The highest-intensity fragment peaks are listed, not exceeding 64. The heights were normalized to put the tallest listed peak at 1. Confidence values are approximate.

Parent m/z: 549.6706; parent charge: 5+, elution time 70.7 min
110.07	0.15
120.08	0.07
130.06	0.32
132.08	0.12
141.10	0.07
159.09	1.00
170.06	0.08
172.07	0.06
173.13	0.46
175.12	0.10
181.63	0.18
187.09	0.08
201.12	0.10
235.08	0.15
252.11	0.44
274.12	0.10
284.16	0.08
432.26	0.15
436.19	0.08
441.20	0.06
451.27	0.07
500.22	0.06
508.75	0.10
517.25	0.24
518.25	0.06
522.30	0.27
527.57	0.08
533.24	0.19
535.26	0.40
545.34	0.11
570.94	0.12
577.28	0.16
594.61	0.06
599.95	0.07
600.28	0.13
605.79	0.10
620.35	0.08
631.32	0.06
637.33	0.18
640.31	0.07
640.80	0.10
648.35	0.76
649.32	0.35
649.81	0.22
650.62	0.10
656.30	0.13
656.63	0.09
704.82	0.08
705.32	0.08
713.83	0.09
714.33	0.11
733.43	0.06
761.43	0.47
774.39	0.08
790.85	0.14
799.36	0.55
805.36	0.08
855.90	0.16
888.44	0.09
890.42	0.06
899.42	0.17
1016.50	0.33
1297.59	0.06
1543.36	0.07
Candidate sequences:
1) NHPSVIIWSLGNESGHGANHDALYR | confident
Formula: C120H178N38O37
Calculated mass: 2743.3215 Da
Bonds covered: 19 of 24
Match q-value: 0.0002
Protein match: Beta-galactosidase (lacZ, P00722)
Position in protein: 450-474
Measured neutral mass: 2743.317 Da
Residues the ladder does not order: N1-H2, P3-S4, G11-N12, G17-A18, L23-Y24
Annotated peaks: 110.07 [H immonium], 159.09 [W immonium], 172.07 [internal GN], 173.13 [internal SL-CO], 175.12 [y1], 201.12 [internal SL], 235.08 [b2-NH3], 252.11 [b2], 274.12 [internal WS], 284.16 [internal PSV], 436.19 [b4], 451.27 [y3], 508.75 [y9++], 517.25 [b5-H2O], 522.30 [y4], 533.24 [y15+++], 535.26 [b5], 570.94 [y16+++], 577.28 [y10++], 599.95 [y17+++], 600.28 [y17+++ M+1], 605.79 [y11++], 620.35 [a6], 631.32 [b6-NH3], 637.33 [y5], 640.31 [y12-H2O++], 640.80 [y12-NH3++], 648.35 [b6], 704.82 [y13-H2O++], 705.32 [y13-NH3++], 713.83 [y13++], 714.33 [y13++ M+1], 761.43 [b7], 774.39 [y6], 790.85 [y15-NH3++], 799.36 [y15++], 855.90 [y16++], 888.44 [y7], 890.42 [y17-H2O++], 899.42 [y17++], 1016.50 [y9], 1297.59 [y12]

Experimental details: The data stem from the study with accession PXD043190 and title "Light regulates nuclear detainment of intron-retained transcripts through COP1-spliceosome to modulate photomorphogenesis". Organism of origin: Arabidopsis thaliana. Cleavage enzyme: trypsin. MS instrument: Orbitrap Fusion | fragmentation: HCD.